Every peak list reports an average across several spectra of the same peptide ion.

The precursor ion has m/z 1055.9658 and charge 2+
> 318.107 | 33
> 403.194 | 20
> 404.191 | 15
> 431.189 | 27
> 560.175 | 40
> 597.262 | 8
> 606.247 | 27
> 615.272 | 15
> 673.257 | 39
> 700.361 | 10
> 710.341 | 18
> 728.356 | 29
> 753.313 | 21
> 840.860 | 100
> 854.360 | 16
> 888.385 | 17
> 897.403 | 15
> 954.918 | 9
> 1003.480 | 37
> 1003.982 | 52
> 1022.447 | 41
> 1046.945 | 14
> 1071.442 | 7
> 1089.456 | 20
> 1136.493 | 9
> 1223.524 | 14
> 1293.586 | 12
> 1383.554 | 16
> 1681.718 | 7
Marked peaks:
- 404.191: y3 +C(cam)PK
- 606.247: y5 +SD
- 753.313: y6 +F
- 854.360: y7 +T
- 1022.447: y9 +PA
- 1136.493: y10 +N
- 1223.524: y11 +S
- 1383.554: y12 +C(cam)
- 840.860: y15^2+ +PSL
- 897.403: y16^2+ +L
- 954.918: y17^2+ +D
- 318.107: b3 +AMD
- 431.189: b4 +L
- 615.272: b6 +PS
- 728.356: b7 +L
- 888.385: b8 +C(cam)
- 1089.456: b10 +SN
- 597.262: b6-18
- 710.341: b7-18
- 1071.442: b10-18
- 403.194: a4
- 700.361: a7
- 1046.945: precursor-18^2+
ID: AMDLPSLC(cam)SNPATFSDC(cam)PK
Est. probability: 0.99
Close rivals: -
Mods: carbamidomethylation on C8 and carbamidomethylation on C17
Intensity explained: 73%
Bonds covered: 12 of 18
Stretches of unproven order: A1-M2, P5-S6, P11-A12, S15-D16, C17-K19

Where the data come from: The specimen is from Zea mays. MS2 fragmentation method: CID.